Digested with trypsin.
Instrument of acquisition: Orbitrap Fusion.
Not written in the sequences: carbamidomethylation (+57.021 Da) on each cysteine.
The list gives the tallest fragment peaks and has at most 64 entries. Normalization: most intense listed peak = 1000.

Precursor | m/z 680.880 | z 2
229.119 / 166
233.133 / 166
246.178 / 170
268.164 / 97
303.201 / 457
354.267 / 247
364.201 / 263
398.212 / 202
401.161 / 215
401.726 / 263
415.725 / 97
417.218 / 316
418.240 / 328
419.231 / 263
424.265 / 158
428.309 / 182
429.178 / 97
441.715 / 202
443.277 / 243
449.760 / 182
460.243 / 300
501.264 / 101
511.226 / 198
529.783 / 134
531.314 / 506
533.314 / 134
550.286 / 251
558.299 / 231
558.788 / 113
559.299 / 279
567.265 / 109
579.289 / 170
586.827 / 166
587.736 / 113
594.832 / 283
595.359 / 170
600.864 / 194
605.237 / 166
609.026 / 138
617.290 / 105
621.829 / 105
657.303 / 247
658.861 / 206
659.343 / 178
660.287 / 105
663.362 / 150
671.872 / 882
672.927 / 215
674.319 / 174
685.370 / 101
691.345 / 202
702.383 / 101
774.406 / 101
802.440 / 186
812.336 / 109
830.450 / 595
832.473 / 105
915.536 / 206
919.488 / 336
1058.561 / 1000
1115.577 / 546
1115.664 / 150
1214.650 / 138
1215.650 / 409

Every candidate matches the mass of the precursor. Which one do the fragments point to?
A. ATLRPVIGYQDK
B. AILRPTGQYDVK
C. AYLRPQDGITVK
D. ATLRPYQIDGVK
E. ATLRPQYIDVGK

D, peptide ATLRPYQIDGVK.

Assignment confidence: 99%
Peak identities: {"y(2)": 246.178, "b(3)-H2O": 268.164, "y(3)": 303.201, "b(7)^2+": 415.725, "b(4)-H2O": 424.265, "y(8)^2+": 460.243, "b(9)^2+": 529.783, "y(5)": 531.314, "b(10)^2+": 558.299, "y(10)^2+": 594.832, "int PYQID": 617.290, "parent-H2O^2+": 671.872, "b(6)-NH3": 685.370, "b(6)": 702.383, "b(7)": 830.450, "y(8)": 919.488, "b(9)": 1058.561, "b(10)": 1115.577, "b(11)": 1214.650}